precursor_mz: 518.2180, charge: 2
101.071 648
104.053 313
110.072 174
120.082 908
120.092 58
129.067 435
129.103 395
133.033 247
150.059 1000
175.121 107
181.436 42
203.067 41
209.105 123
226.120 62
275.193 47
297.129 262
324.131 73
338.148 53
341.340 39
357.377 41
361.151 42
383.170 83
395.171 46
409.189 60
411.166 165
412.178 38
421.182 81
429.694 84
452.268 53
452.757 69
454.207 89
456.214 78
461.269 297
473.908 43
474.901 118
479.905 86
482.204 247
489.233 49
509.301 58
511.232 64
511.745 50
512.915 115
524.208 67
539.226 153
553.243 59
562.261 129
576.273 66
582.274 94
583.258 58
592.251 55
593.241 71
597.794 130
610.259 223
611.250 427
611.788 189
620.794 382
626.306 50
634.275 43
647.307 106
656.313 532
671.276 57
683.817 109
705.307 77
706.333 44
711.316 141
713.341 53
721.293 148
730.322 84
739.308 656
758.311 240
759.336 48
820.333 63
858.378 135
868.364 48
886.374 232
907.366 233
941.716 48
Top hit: GASDAHAEFM (confidence 99%)
Calculated monoisotopic mass: 1034.4127 Da
Error: +8.4 ppm
Intensity explained: 52%
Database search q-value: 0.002
Protein: M18 family aminopeptidase (SAMN02745219_00808, A0A1M6D3I5)
Precursor neutral mass: 1034.421 Da
Order not shown by the fragments: G1-A2
What each peak is:
101.071,a_2
104.053,M immonium
110.072,H immonium
120.082,F immonium
129.067,b_2
150.059,y_1
203.067,SD internal
209.105,AH internal
297.129,y_2
324.131,DAH internal
338.148,HAE internal
361.151,b_8-H2O 2+
395.171,DAHA internal
409.189,AHAE internal
411.166,SDAH internal
511.232,a_6
539.226,b_6
592.251,b_7-H2O
610.259,b_7
634.275,y_5
705.307,y_6
721.293,b_8-H2O
739.308,b_8
820.333,y_7
858.378,a_9
868.364,b_9-H2O
886.374,b_9
907.366,y_8

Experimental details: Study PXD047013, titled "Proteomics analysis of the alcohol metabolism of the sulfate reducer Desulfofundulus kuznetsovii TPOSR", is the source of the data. Sampled organism(s): Desulfofundulus sp. TPOSR. Recorded for this sample: strain: TPOSR (DSM 110707); genome: GCF_011393055.1; material: cells; treatment: methanol (20 mM) as electron donor; time: mid-exponential phase. The protease here was trypsin. Fragmentation by HCD; spectra measured on Orbitrap Exploris 480.